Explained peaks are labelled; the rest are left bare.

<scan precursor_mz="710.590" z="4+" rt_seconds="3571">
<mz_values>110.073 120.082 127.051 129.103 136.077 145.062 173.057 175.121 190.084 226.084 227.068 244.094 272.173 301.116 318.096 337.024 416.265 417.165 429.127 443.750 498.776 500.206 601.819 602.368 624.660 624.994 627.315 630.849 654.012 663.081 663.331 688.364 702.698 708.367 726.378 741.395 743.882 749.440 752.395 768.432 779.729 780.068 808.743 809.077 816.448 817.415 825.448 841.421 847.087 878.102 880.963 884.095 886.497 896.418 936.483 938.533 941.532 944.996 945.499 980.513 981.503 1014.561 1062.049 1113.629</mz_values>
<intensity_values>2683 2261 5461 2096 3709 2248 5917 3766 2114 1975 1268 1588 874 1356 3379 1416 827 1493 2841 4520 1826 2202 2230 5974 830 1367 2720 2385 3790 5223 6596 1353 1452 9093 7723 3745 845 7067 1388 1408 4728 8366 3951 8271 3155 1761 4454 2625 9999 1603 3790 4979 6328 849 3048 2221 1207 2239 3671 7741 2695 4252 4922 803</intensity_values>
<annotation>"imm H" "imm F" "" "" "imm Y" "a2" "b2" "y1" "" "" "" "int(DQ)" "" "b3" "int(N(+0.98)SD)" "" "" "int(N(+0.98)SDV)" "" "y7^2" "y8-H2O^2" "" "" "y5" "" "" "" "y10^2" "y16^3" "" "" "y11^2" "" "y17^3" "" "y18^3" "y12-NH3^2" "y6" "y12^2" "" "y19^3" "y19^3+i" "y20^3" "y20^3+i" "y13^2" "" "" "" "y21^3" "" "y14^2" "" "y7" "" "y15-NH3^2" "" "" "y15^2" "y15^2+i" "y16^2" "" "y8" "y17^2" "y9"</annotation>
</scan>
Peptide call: GDQN(+0.98)SDVYAQEKQDFVQHFSQIVR (prob. 0.75); or GDQNSDVYAQEKQDFVQHFSQIVR as its M+1 isotope (prob. 0.10); or GDQ(+0.98)NSDVYAQEKQDFVQHFSQIVR (prob. 0.05)
Protein's organism: Homo sapiens

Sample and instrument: The sample derives from Homo sapiens. The spectra were recorded with HCD fragmentation.